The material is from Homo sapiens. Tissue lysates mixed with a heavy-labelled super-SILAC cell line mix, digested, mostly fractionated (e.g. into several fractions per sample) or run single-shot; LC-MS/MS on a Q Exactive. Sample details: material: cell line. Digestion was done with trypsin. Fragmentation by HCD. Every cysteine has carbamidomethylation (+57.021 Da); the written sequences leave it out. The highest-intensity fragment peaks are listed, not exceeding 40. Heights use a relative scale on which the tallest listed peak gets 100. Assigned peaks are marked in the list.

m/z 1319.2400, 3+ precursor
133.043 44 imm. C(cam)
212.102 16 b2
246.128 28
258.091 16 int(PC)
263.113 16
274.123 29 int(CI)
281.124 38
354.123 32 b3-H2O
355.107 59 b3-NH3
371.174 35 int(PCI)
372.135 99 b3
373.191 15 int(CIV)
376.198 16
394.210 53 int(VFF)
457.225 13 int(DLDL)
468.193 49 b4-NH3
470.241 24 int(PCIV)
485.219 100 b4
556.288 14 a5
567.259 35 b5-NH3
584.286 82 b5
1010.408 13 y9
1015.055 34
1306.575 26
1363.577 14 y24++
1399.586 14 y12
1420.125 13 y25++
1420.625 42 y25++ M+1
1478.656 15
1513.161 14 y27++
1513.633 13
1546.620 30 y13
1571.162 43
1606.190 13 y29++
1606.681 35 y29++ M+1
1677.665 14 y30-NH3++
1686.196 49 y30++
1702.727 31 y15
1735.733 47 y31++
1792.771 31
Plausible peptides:
* NPCIVCADADLDLAVECAHQGVFFNQGQCCTAASR picked at isotope +1 (likely)
* NPCIVCADADLDLAVECAHQ(+0.98)GVFFNQGQCCTAASR (long shot)
Protein match: Retinaldehyde dehydrogenase 3 (ALDH1A3, P47895)
Protein's organism: Homo sapiens